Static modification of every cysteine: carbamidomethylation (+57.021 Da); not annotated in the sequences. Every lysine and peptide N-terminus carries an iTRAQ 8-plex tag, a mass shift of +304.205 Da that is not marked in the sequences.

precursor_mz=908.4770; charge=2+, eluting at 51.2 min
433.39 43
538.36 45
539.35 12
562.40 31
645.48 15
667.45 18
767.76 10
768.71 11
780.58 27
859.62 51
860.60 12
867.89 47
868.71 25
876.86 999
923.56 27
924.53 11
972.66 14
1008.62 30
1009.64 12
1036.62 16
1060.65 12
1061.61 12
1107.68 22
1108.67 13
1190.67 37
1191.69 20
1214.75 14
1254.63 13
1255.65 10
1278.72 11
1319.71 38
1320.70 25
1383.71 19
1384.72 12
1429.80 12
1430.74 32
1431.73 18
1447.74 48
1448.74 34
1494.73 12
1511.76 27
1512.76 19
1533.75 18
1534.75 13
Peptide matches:
1. QEM[Oxidation]VDIIETVYR (0.99)
Chemical formula: C72[13C]7H130N19[15N]O26S; Calculated monoisotopic mass: 1814.9391 Da; Precursor error: +0.2 ppm; Matched intensity: 13%; Backbone bonds with an ion: 7 of 11; Neutral mass: 1814.939 Da; Order taken from the database: V4-D5, T9-R12
Explained peaks:
y4: 538.36
y5: 667.45
y9: 1107.68
b1: 433.39
b2: 562.40
b5: 923.56
b6: 1036.62
b8: 1278.72
y4 13C: 539.35
b5 13C: 924.53
y9 13C: 1108.67

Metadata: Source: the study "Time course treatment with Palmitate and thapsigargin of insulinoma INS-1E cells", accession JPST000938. Organism(s): Rattus rattus. The peptides result from digestion with trypsin. MS instrument: LTQ Orbitrap Velos | fragmentation: CID. Fragments were measured at unit resolution, so match them within 0.5 m/z.